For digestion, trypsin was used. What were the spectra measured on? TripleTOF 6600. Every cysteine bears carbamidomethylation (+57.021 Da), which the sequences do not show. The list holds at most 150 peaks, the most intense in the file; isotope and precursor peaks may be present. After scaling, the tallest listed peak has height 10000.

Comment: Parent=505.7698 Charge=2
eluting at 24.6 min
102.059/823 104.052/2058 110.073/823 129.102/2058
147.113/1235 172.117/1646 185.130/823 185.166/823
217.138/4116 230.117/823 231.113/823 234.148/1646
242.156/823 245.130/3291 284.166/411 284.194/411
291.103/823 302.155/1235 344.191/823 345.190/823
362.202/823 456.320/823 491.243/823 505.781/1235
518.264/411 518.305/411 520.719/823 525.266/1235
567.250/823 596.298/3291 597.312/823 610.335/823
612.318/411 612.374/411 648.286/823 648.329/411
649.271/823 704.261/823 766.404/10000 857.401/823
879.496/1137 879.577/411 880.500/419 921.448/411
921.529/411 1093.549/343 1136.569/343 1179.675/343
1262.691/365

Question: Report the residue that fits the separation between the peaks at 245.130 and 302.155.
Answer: The spacing comes out at 57.025. That corresponds to glycine (G), residue mass 57.021.

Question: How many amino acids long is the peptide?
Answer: 9 residues.

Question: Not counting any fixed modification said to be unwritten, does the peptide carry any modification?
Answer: Nope.

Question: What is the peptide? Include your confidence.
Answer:
* MLGIAYQSK, 99%

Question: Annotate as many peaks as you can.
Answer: 147.113: y1 +K, 234.148: y2 +S, 362.202: y3 +Q, 525.266: y4 +Y, 596.298: y5 +A, 766.404: y7 +GI, 879.496: y8 +L, 245.130: b2 +ML, 302.155: b3 +G, 129.102: y1-H2O, 344.191: y3-H2O, 217.138: a2, 185.130: int. IA, 284.194: int. LGI, 104.052: imm(M), 880.500: y8 isotope